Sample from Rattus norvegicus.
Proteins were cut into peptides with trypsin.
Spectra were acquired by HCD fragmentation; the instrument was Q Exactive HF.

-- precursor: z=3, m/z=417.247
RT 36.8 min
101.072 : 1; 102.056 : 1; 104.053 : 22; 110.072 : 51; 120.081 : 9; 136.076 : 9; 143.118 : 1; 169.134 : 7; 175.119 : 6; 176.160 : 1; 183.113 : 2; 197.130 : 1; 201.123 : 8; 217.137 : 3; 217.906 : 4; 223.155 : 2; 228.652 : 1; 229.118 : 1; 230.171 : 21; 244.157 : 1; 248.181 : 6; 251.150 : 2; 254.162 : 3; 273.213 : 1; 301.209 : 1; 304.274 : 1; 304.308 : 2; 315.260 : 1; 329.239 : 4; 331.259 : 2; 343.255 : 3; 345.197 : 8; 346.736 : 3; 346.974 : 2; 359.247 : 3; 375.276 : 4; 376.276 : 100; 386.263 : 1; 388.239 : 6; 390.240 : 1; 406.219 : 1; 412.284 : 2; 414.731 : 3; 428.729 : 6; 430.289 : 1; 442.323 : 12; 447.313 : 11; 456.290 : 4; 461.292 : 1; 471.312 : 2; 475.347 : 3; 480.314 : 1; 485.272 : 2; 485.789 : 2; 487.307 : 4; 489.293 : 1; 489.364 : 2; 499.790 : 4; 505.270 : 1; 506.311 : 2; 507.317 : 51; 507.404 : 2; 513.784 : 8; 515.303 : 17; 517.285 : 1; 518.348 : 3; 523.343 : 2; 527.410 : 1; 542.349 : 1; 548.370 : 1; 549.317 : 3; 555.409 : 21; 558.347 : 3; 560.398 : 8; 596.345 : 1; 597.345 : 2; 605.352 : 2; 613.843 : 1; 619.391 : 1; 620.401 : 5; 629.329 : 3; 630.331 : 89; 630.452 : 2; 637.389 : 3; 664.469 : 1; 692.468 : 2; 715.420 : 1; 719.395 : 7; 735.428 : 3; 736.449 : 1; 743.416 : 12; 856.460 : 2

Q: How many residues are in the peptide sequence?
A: It has 7 residues.

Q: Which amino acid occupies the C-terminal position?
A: K, lysine.

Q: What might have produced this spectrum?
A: [TMT6plex]-DAVDLMK[TMT6plex]
Estimated confidence: 90%

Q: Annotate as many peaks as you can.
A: imm(M) 104.053; internal-DL-CO 201.123; internal-DL 229.118; intact tag 230.171; y2²⁺ 254.162; b1 345.197; y1-NH3 359.247; y1 376.276; a2 388.239; a3 487.307; y2 507.317; b3 515.303; y3 620.401; b4 630.331; a5 715.420; y4 735.428; b5 743.416

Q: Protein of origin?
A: Biphenyl hydrolase like (Bphl, F7FBS0), residues 120 to 126.